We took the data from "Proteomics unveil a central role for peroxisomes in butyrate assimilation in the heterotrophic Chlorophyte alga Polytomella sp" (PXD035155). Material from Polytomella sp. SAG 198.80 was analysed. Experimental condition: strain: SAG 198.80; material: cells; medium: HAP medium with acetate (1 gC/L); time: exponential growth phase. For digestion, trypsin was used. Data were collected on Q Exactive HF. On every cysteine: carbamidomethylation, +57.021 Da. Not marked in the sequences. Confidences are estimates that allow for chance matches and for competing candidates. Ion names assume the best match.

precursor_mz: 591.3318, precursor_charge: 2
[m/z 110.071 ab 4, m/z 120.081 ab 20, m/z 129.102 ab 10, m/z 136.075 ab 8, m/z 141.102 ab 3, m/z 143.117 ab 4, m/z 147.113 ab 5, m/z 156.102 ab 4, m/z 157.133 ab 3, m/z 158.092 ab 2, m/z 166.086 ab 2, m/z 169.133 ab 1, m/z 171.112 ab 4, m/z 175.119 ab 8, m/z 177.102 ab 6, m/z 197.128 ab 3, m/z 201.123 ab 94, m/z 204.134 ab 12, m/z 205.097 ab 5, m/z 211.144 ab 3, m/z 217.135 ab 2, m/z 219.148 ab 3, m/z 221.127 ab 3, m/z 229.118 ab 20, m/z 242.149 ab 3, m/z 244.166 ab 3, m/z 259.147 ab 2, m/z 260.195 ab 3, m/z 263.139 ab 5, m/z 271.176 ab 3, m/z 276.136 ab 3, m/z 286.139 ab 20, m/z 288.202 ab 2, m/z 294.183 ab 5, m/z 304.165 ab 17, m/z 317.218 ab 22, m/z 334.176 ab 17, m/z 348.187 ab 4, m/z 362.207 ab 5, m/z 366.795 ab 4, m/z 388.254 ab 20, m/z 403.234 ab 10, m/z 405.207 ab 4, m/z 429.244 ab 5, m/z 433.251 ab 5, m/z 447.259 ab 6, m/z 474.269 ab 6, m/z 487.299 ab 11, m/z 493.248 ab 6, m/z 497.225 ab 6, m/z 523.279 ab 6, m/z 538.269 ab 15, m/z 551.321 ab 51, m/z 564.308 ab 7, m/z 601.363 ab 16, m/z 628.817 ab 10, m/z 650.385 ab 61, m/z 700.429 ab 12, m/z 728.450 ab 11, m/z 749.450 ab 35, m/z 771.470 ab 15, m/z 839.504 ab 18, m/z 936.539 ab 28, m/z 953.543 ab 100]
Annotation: y1+ +K at 147.113, y2+ +G at 204.134, y3+ +L at 317.218, y4+ +A at 388.254, y5+ +Y at 551.321, y6+ +V at 650.385, y7+ +V at 749.450, y9+ +GF at 953.543, b2+ +DI at 229.118, b3+ +G at 286.139, y1-H2O+ at 129.102, a2+ at 201.123, internal IG-CO at 143.117, internal IG at 171.112, internal GF-CO at 177.102, internal GF at 205.097, internal ALG at 242.149, internal VY at 263.139, internal GFV at 304.165, internal VYA at 334.176, internal VVY at 362.207, internal GFVV at 403.234, internal VYAL at 447.259, imm. F at 120.081, imm. Y at 136.075
Possible identities:
- DIGFVVYALGK	very strong
Formula: C57H88N12O15; Precursor mass error: -0.1 ppm; Matched intensity: 69%; Cleavages seen: 9 of 10; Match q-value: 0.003; From protein: UDP-glucose 6-dehydrogenase (PPAR00522_LOCUS13861, A0A7S0YIZ8)